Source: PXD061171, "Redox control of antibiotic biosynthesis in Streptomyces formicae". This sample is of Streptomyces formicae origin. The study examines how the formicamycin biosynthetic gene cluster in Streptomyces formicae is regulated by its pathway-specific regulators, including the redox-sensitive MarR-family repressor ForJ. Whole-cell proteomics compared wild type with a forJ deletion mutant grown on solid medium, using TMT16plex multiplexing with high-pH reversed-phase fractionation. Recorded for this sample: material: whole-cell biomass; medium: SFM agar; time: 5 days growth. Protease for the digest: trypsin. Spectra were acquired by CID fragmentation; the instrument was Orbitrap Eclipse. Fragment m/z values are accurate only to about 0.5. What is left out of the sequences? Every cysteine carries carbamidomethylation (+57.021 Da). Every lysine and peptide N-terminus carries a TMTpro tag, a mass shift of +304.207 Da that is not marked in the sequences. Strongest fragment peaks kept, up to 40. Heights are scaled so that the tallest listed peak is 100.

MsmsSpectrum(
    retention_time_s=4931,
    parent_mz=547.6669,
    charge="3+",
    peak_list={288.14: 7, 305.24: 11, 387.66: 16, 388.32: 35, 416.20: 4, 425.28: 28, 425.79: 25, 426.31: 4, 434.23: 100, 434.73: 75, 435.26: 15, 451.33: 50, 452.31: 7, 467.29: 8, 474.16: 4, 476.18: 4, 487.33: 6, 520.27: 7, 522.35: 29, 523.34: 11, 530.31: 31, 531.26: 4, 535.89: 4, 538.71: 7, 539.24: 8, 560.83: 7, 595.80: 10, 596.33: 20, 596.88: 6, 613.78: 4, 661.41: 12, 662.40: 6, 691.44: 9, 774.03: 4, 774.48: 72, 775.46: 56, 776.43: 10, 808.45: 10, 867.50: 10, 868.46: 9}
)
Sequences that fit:
  ENLIPTFAK, probability 0.99
Molecular formula: C64[13C]14H127N13[15N]4O20; Calculated monoisotopic mass: 1639.9794 Da; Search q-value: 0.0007; Order not fixed by the main ion series: E1-L3, P5-F7
Fragment matches: 434.73 is y5^2 | 774.48 is b4 | 451.33 is y1 | 530.31 is b2-H2O | 522.35 is y2 | 425.28 is y5-H2O^2 | 387.66 is b4^2 | 661.41 is b3 | 523.34 is y2 M+1 | 867.50 is y5 | 520.27 is a2 | 452.31 is y1 M+1 | 662.40 is b3 M+1